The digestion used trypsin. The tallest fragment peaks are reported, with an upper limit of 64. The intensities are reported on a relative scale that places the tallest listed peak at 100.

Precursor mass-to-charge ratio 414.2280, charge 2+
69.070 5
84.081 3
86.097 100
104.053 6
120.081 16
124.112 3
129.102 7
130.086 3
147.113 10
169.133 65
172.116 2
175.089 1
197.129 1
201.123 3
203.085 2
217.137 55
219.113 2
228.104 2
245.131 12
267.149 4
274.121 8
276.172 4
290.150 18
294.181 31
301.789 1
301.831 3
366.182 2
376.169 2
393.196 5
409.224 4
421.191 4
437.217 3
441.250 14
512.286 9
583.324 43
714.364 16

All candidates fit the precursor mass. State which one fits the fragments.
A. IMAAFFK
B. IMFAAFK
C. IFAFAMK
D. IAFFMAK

Option A. b and y ions that find a matching peak: 7 for A, 5 for B, 2 for C and 2 for D.

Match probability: 99%
Labelled peaks: immonium K-NH3 (84.081), immonium L/I (86.097), immonium M (104.053), immonium F (120.081), y1-H2O (129.102), y1-NH3 (130.086), y1 (147.113), internal MA-CO (175.089), internal MA (203.085), a2 (217.137), internal AF (219.113), b2 (245.131), internal MAA (274.121), y2-H2O (276.172), internal AAF (290.150), y2 (294.181), internal AFF (366.182), internal MAAF (421.191), internal AAFF (437.217), y3 (441.250), y4 (512.286), y5 (583.324), y6 (714.364)